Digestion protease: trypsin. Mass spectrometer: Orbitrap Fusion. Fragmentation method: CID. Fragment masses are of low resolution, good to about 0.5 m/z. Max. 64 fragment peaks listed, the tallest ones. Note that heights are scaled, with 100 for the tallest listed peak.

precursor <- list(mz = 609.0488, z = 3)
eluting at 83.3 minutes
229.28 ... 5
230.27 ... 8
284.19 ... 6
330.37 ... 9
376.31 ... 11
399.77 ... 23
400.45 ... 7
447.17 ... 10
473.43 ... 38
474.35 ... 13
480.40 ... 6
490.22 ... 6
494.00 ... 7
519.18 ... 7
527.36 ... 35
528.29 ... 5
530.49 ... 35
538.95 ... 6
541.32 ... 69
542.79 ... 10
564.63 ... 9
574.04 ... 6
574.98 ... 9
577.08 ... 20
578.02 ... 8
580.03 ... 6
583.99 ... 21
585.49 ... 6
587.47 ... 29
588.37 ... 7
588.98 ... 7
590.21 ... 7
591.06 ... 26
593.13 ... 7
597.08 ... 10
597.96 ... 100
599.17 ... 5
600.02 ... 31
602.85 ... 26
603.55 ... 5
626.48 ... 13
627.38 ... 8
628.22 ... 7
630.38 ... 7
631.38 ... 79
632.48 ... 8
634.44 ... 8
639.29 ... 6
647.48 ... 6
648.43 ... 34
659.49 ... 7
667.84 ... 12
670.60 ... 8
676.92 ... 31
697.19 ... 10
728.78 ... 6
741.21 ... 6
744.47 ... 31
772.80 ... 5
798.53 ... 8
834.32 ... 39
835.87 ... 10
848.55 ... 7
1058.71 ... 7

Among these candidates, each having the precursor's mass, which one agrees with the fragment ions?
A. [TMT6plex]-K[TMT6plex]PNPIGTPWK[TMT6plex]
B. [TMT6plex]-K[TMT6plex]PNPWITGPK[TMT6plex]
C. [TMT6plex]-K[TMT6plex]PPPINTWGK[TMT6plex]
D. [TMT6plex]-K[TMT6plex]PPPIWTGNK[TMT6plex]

Option B: [TMT6plex]-K[TMT6plex]PNPWITGPK[TMT6plex]. b and y ions matched in the spectrum: 8 for A, 12 for B, 6 for C and 7 for D.

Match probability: 0.99
Annotated peaks:
376.31  y1
399.77  b3²⁺
473.43  y2
474.35  y2 iso1
530.49  y3
541.32  b5²⁺
587.47  b1
588.37  b1 iso1
597.96  b6²⁺
631.38  y4
632.48  y4 iso1
648.43  b7²⁺
667.84  b8-H2O²⁺
676.92  b8²⁺
744.47  y5
798.53  b3